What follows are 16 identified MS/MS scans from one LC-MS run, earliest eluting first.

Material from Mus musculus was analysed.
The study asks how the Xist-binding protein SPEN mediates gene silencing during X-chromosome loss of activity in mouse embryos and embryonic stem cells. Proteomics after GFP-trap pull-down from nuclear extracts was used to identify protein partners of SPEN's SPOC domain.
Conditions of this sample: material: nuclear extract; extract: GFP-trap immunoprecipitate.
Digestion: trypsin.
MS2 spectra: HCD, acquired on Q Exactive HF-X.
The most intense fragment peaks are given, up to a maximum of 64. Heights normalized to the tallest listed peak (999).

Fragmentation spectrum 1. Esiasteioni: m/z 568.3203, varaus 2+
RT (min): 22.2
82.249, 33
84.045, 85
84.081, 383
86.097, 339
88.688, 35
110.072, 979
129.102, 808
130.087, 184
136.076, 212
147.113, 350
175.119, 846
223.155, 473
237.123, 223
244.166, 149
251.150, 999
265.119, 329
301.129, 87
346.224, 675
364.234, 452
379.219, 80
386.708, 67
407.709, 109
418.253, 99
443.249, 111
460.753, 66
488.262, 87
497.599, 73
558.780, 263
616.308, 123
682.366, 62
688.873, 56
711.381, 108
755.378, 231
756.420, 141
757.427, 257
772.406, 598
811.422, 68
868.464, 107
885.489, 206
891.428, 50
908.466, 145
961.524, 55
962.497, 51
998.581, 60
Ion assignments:
251.150 b2
110.072 immonium H
175.119 y1
346.224 b3-H2O
772.406 y6
223.155 a2
364.234 b3
86.097 immonium L/I
755.378 y6-NH3
885.489 y7
443.249 y7^2
868.464 y7-NH3
418.253 y3
84.045 immonium E-H2O
386.708 y6^2
998.581 y8
961.524 b8
Proposed sequence: HLIPQESRR [almost certain, 99%]
Calculated mass: 1134.6258 Da
Error: +0.2 ppm
Explained intensity: 58%
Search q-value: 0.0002
Precursor neutral mass: 1134.626 Da

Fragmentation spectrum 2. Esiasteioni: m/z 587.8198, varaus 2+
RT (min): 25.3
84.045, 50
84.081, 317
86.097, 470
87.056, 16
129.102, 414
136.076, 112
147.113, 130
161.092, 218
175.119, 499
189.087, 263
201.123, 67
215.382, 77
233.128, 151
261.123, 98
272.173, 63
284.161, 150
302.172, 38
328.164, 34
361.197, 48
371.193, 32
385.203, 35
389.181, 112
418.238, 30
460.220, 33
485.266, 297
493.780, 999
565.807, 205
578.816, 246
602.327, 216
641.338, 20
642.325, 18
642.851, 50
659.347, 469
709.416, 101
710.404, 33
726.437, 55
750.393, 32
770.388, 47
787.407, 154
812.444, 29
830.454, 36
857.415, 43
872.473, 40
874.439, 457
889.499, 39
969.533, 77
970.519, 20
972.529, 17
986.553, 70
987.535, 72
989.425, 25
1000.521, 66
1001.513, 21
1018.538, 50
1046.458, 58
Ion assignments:
493.780 y8^2
175.119 y1
485.266 y8-NH3^2
189.087 b2
578.816 precursor-H2O^2
161.092 a2
233.128 internal-PY-CO
136.076 immonium Y
389.181 internal-PYQ
709.416 y6-NH3
261.123 internal-PY
969.533 y8-NH3
986.553 y8
1000.521 b9
726.437 y6
84.045 immonium Q-NH3
872.473 y7-NH3
889.499 y7
460.220 internal-PYQA
972.529 a9
Proposed sequence: STPYQAPVRR [highly likely, 90%]
Calculated mass: 1173.6255 Da
Error: -0.3 ppm
Explained intensity: 47%
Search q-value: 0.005
Precursor neutral mass: 1173.625 Da
Probably co-isolated: TSISQGPSTAAR, 2+, precursor 588.30. Ions: b3 302.172, y4 418.238, y6 602.327, y7 659.347, y8 787.407, y9 874.439

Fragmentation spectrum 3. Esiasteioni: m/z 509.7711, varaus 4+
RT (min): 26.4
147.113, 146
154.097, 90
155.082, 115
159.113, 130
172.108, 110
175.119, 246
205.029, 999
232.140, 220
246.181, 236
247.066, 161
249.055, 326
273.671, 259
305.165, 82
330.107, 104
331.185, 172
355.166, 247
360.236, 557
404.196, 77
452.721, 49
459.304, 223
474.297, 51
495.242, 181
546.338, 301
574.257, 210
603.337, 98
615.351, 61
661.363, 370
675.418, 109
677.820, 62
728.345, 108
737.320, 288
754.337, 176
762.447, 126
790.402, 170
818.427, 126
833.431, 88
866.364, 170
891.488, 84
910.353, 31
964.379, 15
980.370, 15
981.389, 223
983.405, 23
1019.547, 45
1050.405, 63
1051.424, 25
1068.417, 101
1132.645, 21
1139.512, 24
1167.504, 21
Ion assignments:
175.119 y1
495.242 b4
762.447 y7
675.418 y6
891.488 y8
404.196 b7^2
615.351 y11^2
452.721 b8^2
1019.547 y9
Proposed sequence: SRHNPQSPLQESSATLKR [highly likely, 90%]
Calculated mass: 2035.0559 Da
Error: -0.3 ppm
Explained intensity: 12%
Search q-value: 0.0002
Precursor neutral mass: 2035.055 Da

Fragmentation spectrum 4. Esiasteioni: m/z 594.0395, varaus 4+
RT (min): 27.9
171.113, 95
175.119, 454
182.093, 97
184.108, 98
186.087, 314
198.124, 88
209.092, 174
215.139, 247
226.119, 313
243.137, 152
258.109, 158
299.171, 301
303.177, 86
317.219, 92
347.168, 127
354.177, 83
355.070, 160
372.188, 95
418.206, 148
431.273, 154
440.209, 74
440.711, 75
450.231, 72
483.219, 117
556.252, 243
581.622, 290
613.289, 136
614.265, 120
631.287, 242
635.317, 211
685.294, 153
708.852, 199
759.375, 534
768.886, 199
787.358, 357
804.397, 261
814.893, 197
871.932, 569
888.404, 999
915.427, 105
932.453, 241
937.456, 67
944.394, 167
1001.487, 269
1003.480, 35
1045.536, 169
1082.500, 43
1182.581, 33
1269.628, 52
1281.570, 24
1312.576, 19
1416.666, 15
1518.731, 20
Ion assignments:
871.932 y15^2
759.375 y13^2
175.119 y1
226.119 b2-NH3
581.622 y15^3
1001.487 y17^2
804.397 y7
631.287 b5
932.453 y8
635.317 y11^2
708.852 y12^2
814.893 y14-NH3^2
1045.536 y9
258.109 internal-EQ
431.273 y3
614.265 b5-NH3
483.219 b4-NH3
915.427 y8-NH3
372.188 b3
303.177 y2
354.177 b3-H2O
937.456 y16^2
1269.628 y11
Proposed sequence: NKEQMPQTFSHLQGSNDKQR [almost certain, 99%]
Calculated mass: 2372.1291 Da
Error: -0.1 ppm
Explained intensity: 51%
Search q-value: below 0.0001
Precursor neutral mass: 2372.129 Da
Probably co-isolated: NAITSSYSSTR, 2+, precursor 593.79. Ions: b2 186.087, b3 299.171, y4 450.231, y7 787.358, y8 888.404

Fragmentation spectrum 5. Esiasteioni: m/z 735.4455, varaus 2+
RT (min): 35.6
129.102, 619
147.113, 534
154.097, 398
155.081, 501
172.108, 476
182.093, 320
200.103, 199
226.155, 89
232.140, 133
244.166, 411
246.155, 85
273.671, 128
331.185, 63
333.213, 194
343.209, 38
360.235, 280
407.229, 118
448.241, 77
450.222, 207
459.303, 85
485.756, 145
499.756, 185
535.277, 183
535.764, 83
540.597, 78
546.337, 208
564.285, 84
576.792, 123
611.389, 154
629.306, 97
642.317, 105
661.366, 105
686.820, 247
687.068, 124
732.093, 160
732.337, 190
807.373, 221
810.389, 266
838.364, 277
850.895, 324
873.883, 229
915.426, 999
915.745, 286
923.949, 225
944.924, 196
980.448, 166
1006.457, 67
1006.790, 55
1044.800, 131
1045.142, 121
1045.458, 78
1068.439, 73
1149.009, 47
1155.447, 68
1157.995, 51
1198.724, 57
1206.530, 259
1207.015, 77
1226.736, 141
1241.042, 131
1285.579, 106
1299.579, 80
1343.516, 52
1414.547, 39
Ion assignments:
129.102 y1-H2O
147.113 y1
244.166 y2
611.389 b5
1226.736 b10
407.229 y3
226.155 y2-H2O
459.303 b8-H2O^2
1198.724 a10
Proposed sequence: ERVLIPVKQYPK [highly likely, 85%]
Calculated mass: 1468.8766 Da
Error: -0.1 ppm
Explained intensity: 18%
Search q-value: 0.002
Precursor neutral mass: 1468.876 Da

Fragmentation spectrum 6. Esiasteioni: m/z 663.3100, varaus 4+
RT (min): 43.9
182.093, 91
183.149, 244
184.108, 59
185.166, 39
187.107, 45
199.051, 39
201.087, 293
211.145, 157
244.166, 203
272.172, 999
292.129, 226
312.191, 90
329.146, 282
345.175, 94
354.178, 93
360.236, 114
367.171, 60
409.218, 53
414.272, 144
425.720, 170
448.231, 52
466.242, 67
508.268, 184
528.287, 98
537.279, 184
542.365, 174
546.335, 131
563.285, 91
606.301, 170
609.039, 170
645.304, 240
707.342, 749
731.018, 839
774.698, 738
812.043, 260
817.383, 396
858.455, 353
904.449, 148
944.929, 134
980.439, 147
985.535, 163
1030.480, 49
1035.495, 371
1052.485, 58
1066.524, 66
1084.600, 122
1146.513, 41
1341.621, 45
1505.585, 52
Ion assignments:
731.018 y19^3
707.342 y18^3
774.698 y20^3
817.383 y21^3
201.087 b2
329.146 b3
645.304 y16^3
508.268 y3
425.720 y6^2
187.107 internal-SV
Proposed sequence: AEQMASVQNAQRENAGDRADFWR [highly likely, 90%]
Calculated mass: 2649.2102 Da
Error: +0.2 ppm
Explained intensity: 40%
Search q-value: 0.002
Precursor neutral mass: 2649.211 Da

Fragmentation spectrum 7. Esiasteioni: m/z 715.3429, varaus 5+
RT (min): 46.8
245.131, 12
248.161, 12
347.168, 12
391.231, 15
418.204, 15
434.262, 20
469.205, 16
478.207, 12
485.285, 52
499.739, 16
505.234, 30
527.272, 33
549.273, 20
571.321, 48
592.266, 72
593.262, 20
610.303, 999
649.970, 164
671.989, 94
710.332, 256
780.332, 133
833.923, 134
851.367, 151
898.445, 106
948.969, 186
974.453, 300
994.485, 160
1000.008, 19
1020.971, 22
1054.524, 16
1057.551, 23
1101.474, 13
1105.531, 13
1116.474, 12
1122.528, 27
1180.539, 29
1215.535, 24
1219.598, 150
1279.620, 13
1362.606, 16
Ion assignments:
948.969 y17^2
833.923 y15^2
780.332 b13-H2O^2
898.445 y16^2
571.321 y5
527.272 y14^3
1215.535 b10
434.262 y4
1362.606 b11
391.231 y7^2
1101.474 b9
1116.474 b20-NH3^2
347.168 b6-NH3^2
Proposed sequence: LKESDHEFDNFSQVTESPTGREEEPLHTVSK [highly likely, 90%]
Calculated mass: 3571.6703 Da
Error: +2.2 ppm
Explained intensity: 22%
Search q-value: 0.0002
Precursor neutral mass: 3571.678 Da

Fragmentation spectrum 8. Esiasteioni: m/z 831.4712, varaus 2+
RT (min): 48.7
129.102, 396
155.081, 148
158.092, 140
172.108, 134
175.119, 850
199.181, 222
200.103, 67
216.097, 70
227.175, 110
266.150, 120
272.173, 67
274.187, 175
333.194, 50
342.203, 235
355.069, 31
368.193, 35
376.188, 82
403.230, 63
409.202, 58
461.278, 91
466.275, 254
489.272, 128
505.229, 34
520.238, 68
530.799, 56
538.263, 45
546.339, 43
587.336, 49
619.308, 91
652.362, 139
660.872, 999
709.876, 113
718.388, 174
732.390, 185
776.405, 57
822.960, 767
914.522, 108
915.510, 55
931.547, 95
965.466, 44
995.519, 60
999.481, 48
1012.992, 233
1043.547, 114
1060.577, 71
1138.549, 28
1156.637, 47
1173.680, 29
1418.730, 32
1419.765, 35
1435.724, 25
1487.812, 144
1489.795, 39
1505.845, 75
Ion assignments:
660.872 y11^2
175.119 y1
822.960 precursor-NH3^2
466.275 y8^2
342.203 b3
199.181 a2
718.388 y12^2
1487.812 b13
158.092 y1-NH3
652.362 y11-NH3^2
489.272 b4
1043.547 y9-NH3
709.876 y12-NH3^2
227.175 b2
914.522 y8-NH3
931.547 y8
461.278 a4
376.188 internal-IDF
1060.577 y9
216.097 internal-TN
530.799 y9^2
587.336 y10^2
1156.637 y10-NH3
505.229 internal-DFLE
1418.730 y12-NH3
1173.680 y10
Proposed sequence: LIDFLESGKTNLRR [highly likely, 90%]
Calculated mass: 1660.9261 Da
Error: +1.1 ppm
Explained intensity: 68%
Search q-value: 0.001
Precursor neutral mass: 1660.928 Da

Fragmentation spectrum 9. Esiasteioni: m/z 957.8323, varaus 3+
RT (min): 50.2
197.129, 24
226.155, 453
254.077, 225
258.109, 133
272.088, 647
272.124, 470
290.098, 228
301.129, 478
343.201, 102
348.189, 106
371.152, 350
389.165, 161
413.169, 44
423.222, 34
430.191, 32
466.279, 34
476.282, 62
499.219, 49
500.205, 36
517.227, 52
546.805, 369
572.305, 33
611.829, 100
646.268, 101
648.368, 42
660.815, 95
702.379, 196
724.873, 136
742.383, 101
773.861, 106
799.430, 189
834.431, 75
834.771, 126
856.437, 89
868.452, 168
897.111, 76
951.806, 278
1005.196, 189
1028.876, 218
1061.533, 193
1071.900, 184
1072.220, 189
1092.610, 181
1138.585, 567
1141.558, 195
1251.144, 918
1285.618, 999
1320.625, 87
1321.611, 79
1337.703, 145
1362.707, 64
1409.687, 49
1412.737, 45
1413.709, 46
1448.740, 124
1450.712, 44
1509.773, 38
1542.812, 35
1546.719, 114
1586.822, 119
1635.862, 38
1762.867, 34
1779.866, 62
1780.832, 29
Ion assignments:
1251.144 y24^2
1138.585 y22^2
272.124 b3
546.805 y10^2
702.379 y6
799.430 y7
1092.610 y10
1337.703 y13
834.431 b9-NH3
1362.707 y27-H2O^2
1762.867 b18-NH3
Proposed sequence: EAAVPKPSAPSRVEDSGTPPVPTPSEIR [highly likely, 90%]
Calculated mass: 2870.4774 Da
Error: -0.8 ppm
Explained intensity: 29%
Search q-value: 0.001
Precursor neutral mass: 2870.475 Da

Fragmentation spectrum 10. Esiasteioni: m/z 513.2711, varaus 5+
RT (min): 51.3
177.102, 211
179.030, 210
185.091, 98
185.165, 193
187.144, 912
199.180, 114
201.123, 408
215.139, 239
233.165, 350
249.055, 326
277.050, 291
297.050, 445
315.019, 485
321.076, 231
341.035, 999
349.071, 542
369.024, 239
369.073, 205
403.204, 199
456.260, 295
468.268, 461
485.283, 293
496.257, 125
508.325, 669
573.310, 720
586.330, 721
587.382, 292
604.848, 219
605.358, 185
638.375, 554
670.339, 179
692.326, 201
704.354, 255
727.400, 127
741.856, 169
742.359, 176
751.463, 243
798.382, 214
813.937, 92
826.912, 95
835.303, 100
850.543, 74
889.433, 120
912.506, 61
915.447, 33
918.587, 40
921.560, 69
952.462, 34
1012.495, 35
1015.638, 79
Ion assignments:
187.144 a2
638.375 y6
468.268 y4
751.463 y7
215.139 b2
670.339 b6
850.543 y8
921.560 y9
Proposed sequence: TLDPKDWKNQDHYAVLGLGHVR [highly likely, 90%]
Calculated mass: 2561.3139 Da
Error: +2.0 ppm
Explained intensity: 20%
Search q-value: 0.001
Precursor neutral mass: 2561.319 Da

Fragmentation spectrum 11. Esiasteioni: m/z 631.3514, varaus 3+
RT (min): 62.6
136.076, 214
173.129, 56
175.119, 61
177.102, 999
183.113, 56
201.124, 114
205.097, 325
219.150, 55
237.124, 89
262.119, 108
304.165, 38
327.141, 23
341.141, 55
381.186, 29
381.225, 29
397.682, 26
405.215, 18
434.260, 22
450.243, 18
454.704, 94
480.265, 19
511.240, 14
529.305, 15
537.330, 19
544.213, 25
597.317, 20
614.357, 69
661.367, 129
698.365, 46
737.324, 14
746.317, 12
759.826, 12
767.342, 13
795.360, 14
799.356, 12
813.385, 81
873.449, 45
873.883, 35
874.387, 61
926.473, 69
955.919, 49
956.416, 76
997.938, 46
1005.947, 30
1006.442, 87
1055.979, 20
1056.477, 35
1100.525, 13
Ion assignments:
813.385 y6
926.473 y7
175.119 y1
698.365 y5
434.260 b8^2
597.317 y4
537.330 b5-NH3
450.243 y3
Proposed sequence: KKPSLGQQVLDTFFQR [highly likely, 90%]
Calculated mass: 1891.0316 Da
Error: +0.4 ppm
Explained intensity: 10%
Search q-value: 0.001
Precursor neutral mass: 1891.032 Da

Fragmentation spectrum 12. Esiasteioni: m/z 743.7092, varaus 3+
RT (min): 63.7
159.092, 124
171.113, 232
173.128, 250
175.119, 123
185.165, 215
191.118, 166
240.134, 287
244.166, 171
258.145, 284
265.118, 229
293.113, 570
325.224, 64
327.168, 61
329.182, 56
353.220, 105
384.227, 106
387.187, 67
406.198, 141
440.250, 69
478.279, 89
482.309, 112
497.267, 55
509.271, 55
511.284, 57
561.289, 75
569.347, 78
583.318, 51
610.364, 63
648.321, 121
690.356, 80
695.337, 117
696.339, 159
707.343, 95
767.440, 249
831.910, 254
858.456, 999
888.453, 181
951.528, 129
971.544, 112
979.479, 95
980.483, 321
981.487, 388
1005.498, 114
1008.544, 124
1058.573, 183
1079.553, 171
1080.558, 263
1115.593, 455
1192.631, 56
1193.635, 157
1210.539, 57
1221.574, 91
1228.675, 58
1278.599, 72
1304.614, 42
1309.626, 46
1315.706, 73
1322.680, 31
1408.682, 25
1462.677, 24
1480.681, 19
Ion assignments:
767.440 y7
951.528 y9
1008.544 y10
175.119 y1
1005.498 b9
482.309 y4
384.227 y7^2
1221.574 b11
690.356 b6
569.347 y5
1278.599 b12
1462.677 b14
Proposed sequence: TGRDLFSLDSEGPSPTSPPLR [highly likely, 90%]
Calculated mass: 2228.1073 Da
Error: -0.7 ppm
Explained intensity: 14%
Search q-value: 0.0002
Precursor neutral mass: 2228.106 Da

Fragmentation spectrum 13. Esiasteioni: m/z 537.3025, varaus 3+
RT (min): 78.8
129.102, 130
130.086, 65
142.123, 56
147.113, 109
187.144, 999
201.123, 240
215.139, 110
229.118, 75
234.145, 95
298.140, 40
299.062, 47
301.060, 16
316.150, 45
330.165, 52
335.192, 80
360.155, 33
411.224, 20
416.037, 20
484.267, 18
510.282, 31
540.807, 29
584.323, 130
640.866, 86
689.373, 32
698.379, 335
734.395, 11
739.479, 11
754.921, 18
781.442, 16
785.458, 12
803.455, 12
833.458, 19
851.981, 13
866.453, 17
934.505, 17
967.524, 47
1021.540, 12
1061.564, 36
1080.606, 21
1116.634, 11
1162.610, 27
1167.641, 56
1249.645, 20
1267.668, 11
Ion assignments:
187.144 a2
698.379 y11^2
201.123 internal-SI
584.323 y9^2
129.102 y1-H2O
215.139 b2
147.113 y1
640.866 y10^2
229.118 internal-ID
130.086 y1-NH3
1167.641 y9
330.165 b3
689.373 y11-H2O^2
754.921 y12^2
Proposed sequence: TIDIQSKYWKSIK [highly likely, 85%]
Calculated mass: 1608.8875 Da
Error: -1.2 ppm
Explained intensity: 74%
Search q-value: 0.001
Precursor neutral mass: 1608.886 Da

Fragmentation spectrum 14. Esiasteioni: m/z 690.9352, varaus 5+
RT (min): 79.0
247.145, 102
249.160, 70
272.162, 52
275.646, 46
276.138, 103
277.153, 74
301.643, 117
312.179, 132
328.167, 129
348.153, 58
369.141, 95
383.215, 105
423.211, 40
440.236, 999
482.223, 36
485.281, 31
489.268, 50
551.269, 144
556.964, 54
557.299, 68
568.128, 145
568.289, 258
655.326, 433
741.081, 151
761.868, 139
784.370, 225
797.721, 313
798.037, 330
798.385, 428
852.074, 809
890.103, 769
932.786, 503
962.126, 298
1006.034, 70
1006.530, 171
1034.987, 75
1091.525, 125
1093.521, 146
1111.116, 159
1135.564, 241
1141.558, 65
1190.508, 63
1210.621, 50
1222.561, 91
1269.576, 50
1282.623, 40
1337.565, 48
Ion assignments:
440.236 y4
852.074 b20^3
932.786 b22^3
655.326 y6
797.721 b19^3
568.289 y5
784.370 y7
1093.521 b9
551.269 y5-NH3
312.179 y2
328.167 y6^2
383.215 y3
276.138 y5-NH3^2
1222.561 b10
277.153 internal-YI
249.160 internal-YI-CO
423.211 y4-NH3
Proposed sequence: IMTFRPTMDEFRDFNRYVAYIESQGAHR [highly likely, 90%]
Calculated mass: 3449.6397 Da
Error: -0.0 ppm
Explained intensity: 53%
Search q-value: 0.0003
Precursor neutral mass: 3449.640 Da

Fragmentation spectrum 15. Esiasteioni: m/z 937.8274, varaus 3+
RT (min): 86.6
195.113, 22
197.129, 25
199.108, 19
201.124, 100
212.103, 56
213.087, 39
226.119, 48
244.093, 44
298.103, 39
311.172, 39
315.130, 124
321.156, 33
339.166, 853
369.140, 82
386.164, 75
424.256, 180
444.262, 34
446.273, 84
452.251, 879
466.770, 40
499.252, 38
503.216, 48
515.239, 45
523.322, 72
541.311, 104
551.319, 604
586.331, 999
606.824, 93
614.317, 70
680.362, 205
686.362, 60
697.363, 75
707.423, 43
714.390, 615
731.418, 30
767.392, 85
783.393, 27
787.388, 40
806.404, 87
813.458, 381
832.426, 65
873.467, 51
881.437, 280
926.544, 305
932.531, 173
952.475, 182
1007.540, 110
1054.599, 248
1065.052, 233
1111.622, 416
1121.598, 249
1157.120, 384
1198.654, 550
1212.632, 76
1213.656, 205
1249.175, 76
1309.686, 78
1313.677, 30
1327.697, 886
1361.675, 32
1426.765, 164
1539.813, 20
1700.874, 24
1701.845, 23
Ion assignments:
1157.120 y20^2
881.437 b9-H2O
1121.598 y19^2
1065.052 y18^2
1213.656 y21^2
315.130 b3
1007.540 y17^2
446.273 y4
369.140 b4-NH3
1249.175 y22^2
386.164 b4
686.362 y11^2
787.388 y13^2
298.103 b3-NH3
499.252 b5
Proposed sequence: ANEALAIDTLLISDELFRHQDVATR [highly likely, 90%]
Calculated mass: 2810.4563 Da
Error: +1.5 ppm
Explained intensity: 18%
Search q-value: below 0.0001
Precursor neutral mass: 2810.460 Da

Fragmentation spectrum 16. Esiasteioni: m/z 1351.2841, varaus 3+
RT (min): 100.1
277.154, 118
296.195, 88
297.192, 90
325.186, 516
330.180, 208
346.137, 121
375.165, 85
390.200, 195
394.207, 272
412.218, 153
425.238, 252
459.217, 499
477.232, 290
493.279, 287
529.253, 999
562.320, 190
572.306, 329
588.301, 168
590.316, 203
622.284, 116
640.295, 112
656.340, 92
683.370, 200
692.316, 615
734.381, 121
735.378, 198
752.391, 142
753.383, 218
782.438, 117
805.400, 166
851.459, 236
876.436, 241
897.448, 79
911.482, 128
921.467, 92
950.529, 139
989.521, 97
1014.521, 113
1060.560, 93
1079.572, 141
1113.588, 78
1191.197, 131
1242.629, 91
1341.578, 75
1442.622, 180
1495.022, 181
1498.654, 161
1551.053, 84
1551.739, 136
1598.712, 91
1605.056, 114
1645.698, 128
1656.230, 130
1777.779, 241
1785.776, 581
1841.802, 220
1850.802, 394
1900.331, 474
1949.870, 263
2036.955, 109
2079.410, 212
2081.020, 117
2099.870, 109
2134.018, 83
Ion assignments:
529.253 y5
692.316 y6
876.436 y8
805.400 y7
412.218 internal-ADKP
1645.698 b16
2036.955 y18
989.521 y9
1060.560 y10
2134.018 y19
Proposed sequence: MSDSADKPIDNDAEGVWSPDIEQSFQEALAIYPPCGR [highly likely, 90%]
Calculated mass: 4050.8252 Da
Error: +1.3 ppm
Explained intensity: 21%
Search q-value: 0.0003
Precursor neutral mass: 4050.830 Da